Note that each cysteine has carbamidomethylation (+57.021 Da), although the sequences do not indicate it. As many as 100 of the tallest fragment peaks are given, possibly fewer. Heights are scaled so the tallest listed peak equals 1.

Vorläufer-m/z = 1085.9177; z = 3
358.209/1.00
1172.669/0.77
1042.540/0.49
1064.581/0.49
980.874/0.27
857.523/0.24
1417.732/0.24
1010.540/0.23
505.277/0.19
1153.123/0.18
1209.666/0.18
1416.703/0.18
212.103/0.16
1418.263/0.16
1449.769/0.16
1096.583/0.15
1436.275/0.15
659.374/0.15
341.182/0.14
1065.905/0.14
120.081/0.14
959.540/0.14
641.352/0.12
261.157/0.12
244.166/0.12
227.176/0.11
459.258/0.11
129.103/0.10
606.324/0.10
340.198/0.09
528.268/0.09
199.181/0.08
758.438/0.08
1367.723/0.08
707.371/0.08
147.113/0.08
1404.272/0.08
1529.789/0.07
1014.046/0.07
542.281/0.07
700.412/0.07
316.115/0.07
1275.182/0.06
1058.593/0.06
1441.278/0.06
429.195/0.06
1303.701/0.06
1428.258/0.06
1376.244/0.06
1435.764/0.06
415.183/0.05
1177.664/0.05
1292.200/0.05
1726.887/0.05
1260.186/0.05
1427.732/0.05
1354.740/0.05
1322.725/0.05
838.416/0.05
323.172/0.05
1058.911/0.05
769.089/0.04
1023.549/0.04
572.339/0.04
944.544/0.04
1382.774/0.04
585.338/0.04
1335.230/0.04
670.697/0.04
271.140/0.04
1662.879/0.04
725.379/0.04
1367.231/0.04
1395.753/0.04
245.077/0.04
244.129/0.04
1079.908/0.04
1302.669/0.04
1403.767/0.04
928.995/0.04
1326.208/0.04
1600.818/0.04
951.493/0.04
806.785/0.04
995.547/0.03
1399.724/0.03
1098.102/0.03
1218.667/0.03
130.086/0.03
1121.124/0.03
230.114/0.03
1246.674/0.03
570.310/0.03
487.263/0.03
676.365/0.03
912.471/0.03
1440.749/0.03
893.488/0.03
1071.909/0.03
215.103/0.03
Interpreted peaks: 147.11 is y1, 261.16 is y2, 358.21 is y3, 505.28 is y4, 606.32 is y5, 707.37 is y6, 838.42 is y7, 951.49 is y8, 1064.58 is y9, 1399.72 is y12, 1042.54 is y19²⁺, 980.87 is y26³⁺, 585.34 is b5, 1172.67 is b10, 700.41 is b12²⁺, 893.49 is b16²⁺, 1096.58 is b20²⁺, 1153.12 is b21²⁺, 1209.67 is b22²⁺, 1275.18 is b23²⁺, 1376.24 is b25²⁺, 1449.77 is b26²⁺, 129.10 is y1-H2O, 130.09 is y1-NH3, 244.13 is y2-NH3, 340.20 is y3-H2O, 341.18 is y3-NH3, 487.26 is y4-H2O, 1010.54 is y19-CH4SO²⁺, 1382.77 is b12-NH3, 1014.05 is b19-H2O²⁺, 1367.23 is b25-H2O²⁺, 1367.72 is b25-NH3²⁺, 1440.75 is b26-H2O²⁺, 1079.91 is precursor-H2O³⁺, 199.18 is IL-CO internal, 212.10 is PN internal, 215.10 is VD internal, 227.18 is IL internal, 120.08 is imm. F
Potential peptides: {"ISDIRLFIVDARPAM[Oxidation]AATSFILMTTFPNK": "99%"}
Mods: oxidation on M15 | Molecular formula: C148H239N37O41S2 | Monoisotopic mass: 3254.7196 Da | Mass error: +3.6 ppm | Backbone bonds with an ion: 15 of 28 | Protein: NSFL1 cofactor p47 (NSFL1C, Q9UNZ2) | Protein positions: 318-346 | Taxon: Homo sapiens | Measured neutral mass: 3254.731 Da | Order taken from the database: I1-D3, I4-R5, L6-D10, A11-R12, P13-A16, T18-F20

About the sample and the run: The sample material stems from Homo sapiens. Cleaved with trypsin. Fragmentation: HCD.